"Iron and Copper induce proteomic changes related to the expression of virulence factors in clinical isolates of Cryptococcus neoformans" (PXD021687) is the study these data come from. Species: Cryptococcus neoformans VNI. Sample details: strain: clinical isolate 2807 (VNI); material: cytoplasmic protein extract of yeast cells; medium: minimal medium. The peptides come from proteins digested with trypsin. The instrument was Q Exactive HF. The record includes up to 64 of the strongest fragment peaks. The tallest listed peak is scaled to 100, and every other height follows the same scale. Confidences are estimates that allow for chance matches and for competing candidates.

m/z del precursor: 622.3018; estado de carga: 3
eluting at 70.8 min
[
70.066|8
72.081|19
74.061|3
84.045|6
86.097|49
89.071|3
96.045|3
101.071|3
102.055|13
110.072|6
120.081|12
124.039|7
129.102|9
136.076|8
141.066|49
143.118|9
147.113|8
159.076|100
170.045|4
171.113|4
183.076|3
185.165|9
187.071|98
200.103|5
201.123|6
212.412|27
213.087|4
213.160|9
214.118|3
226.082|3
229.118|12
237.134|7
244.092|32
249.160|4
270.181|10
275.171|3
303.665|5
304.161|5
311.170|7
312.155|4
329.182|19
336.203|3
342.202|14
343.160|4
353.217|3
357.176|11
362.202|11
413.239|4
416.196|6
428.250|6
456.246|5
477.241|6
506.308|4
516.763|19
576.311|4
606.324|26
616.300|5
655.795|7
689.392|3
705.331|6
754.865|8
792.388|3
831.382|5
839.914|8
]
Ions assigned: y1 (147.113) | y1^2 (74.061) | y2 (275.171) | y3 (362.202) | y5 (606.324) | y5^2 (303.665) | y7 (792.388) | y11^2 (655.795) | y12^2 (705.331) | y13^2 (754.865) | y15^2 (839.914) | b2 (187.071) | b3 (244.092) | b4 (357.176) | b5 (456.246) | y1-H2O (129.102) | b3-H2O (226.082) | a2 (159.076) | a4 (329.182) | a5 (428.250) | parent-H2O^3 (616.300) | internal GL-CO (143.118) | internal GL (171.113) | internal LV-CO (185.165) | internal LV (213.160) | internal VH (237.134) | internal GLV (270.181) | internal VVH (336.203) | imm(P) (70.066) | imm(V) (72.081) | imm(E-H2O) (84.045) | imm(L/I) (86.097) | imm(Q) (101.071) | imm(E) (102.055) | imm(H) (110.072) | imm(F) (120.081)
Top hit: GEGLVVHSM[+15.9949]FGEPFSQK
Confidence: 99%
Mods: oxidation on M9
Calculated monoisotopic mass: 1863.8825 Da
Precursor error: +0.6 ppm
Share of listed intensity explained: 71%
Cleavages seen: 10 of 16
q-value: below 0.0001
Taxon: Cryptococcus neoformans
Order taken from the database: G1-E2, H7-F10, G11-E12, P13-F14